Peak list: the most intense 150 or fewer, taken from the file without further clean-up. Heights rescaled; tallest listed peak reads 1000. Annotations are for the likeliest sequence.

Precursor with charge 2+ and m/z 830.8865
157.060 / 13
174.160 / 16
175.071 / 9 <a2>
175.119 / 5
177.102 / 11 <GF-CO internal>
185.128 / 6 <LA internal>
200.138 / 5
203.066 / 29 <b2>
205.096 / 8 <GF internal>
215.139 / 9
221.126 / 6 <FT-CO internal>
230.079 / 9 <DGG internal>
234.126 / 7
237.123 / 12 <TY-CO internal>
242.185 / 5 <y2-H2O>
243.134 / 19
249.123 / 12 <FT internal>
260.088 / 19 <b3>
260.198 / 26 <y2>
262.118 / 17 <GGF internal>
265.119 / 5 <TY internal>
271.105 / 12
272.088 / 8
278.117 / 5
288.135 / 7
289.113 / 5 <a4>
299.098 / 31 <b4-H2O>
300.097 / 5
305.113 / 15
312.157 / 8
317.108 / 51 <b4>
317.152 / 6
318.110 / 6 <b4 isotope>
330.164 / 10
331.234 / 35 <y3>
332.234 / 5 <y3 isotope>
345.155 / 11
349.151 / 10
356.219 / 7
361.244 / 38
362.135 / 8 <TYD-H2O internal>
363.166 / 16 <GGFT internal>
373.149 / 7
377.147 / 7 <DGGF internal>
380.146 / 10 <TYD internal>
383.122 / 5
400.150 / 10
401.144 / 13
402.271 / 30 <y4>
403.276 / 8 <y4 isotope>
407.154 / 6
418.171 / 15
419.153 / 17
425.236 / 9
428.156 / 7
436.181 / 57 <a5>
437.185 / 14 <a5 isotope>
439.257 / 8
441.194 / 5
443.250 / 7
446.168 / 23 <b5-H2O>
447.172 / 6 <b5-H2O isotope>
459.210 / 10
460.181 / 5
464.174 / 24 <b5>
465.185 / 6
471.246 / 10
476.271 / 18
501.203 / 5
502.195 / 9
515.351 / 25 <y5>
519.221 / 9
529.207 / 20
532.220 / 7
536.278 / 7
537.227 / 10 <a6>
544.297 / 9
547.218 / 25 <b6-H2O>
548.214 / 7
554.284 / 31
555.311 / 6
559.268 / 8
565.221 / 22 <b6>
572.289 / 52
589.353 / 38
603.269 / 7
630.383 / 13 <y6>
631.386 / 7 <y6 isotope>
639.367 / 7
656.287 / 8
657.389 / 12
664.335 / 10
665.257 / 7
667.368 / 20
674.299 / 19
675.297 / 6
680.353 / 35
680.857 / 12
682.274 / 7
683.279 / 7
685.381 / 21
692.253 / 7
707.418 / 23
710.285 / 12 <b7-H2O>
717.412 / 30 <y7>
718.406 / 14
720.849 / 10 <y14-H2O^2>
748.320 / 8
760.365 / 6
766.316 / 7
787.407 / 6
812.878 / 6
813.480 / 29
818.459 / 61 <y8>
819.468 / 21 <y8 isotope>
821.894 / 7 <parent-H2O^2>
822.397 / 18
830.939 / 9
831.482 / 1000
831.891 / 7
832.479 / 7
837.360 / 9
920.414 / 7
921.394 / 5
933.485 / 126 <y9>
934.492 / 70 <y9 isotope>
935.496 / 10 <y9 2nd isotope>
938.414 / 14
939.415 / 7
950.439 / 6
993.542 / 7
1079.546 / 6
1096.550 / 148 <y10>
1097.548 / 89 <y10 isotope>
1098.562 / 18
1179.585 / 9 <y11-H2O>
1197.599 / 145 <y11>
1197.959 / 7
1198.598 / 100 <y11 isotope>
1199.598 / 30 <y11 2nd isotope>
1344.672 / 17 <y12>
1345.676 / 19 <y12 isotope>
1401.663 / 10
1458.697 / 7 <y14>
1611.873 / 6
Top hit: SDGGFTYDTSDLAAIK 99%
Modifications: none
Calculated monoisotopic mass: 1659.7628 Da
Precursor error: -2.6 ppm
Share of listed intensity explained: 43%
Order not shown by the fragments: S1-D2, I15-K16

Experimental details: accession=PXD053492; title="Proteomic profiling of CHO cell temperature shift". Origin (species): Cricetulus griseus. Conditions of this sample: strain: CHO-K1 (monoclonal antibody producing); material: cells; medium: SFM-II; treatment: 37 °C (no shift). Protease for the digest: trypsin. Measured on Orbitrap Eclipse (HCD).